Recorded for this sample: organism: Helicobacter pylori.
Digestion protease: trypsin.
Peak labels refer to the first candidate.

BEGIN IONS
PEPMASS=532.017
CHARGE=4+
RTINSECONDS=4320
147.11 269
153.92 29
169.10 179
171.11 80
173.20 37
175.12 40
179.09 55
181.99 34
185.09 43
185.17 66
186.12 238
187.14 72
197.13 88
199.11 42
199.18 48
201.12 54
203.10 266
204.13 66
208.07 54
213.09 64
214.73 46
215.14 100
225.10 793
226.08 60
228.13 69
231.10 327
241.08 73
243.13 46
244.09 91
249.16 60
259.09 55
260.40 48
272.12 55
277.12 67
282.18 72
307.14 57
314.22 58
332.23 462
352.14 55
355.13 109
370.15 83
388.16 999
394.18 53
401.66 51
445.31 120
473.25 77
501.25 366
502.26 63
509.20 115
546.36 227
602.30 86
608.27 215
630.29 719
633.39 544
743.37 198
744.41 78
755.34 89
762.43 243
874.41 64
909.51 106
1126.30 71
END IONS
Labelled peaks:
- 147.11: y1
- 187.14: int. LT-CO
- 197.13: int. LT-H2O
- 203.10: int. TE-CO
- 213.09: int. TE-H2O
- 215.14: int. LT
- 225.10: b2
- 226.08: int. EN-H2O
- 231.10: int. TE
- 241.08: int. EE-H2O
- 243.13: int. IE
- 244.09: int. EN
- 259.09: int. EE
- 277.12: int. FE
- 314.22: y2-H2O
- 332.23: y2
- 370.15: b3-H2O
- 388.16: b3
- 445.31: y3
- 473.25: a4
- 501.25: b4
- 546.36: y4
- 630.29: b5
- 633.39: y5
- 743.37: b6
- 762.43: y6
- 909.51: y7
Top candidate: SHYIELTEENFESTIK(cam)K
Conf.: 0.65
Could also be: SHYIELTEENFESTIKK(cam) (prob. 0.10)
The fragments leave the site open.
Measured neutral mass: 2124.039 Da